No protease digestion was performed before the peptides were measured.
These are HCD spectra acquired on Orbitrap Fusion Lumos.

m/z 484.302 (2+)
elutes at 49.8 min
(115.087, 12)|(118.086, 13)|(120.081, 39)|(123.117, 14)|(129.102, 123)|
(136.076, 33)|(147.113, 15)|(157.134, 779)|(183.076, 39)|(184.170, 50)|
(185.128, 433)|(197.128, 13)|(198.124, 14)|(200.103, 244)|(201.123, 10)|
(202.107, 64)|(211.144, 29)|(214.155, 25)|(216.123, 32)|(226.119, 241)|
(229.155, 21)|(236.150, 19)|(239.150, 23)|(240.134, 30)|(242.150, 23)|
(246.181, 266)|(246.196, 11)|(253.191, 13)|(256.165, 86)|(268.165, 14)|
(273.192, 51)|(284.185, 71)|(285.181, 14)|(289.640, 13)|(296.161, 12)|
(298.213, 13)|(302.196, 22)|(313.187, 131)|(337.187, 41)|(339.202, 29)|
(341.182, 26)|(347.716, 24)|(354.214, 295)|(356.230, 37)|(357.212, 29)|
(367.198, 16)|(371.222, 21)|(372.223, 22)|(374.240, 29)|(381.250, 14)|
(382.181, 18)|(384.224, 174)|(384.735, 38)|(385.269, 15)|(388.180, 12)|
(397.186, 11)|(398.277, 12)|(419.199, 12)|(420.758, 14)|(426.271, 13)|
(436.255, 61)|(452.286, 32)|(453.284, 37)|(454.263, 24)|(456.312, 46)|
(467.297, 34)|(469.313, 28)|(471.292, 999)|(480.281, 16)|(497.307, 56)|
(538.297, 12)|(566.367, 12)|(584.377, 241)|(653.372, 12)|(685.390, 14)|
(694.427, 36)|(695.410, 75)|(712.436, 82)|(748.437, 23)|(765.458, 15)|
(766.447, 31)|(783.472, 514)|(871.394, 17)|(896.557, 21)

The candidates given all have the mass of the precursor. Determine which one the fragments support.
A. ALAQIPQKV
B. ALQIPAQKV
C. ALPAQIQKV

Option A, ALAQIPQKV.

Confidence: 99%
Peak identities: y1 at 118.086 | a2 at 157.134 | b2 at 185.128 | internal-PQ-CO at 198.124 | internal-AQ at 200.103 | internal-IP at 211.144 | internal-QI-CO at 214.155 | internal-PQ at 226.119 | y2-NH3 at 229.155 | y4^2+ at 236.150 | internal-QI at 242.150 | y2 at 246.181 | b3 at 256.165 | internal-LAQ at 313.187 | internal-QIP at 339.202 | internal-PQK at 354.214 | y3-H2O at 356.230 | y3-NH3 at 357.212 | b4-NH3 at 367.198 | y3 at 374.240 | b4 at 384.224 | internal-LAQI at 426.271 | y4-H2O at 453.284 | y4-NH3 at 454.263 | internal-IPQK at 467.297 | a5 at 469.313 | y4 at 471.292 | b5-NH3 at 480.281 | b5 at 497.307 | y5 at 584.377 | y6-NH3 at 695.410 | y6 at 712.436 | y7-NH3 at 766.447 | y7 at 783.472 | y8 at 896.557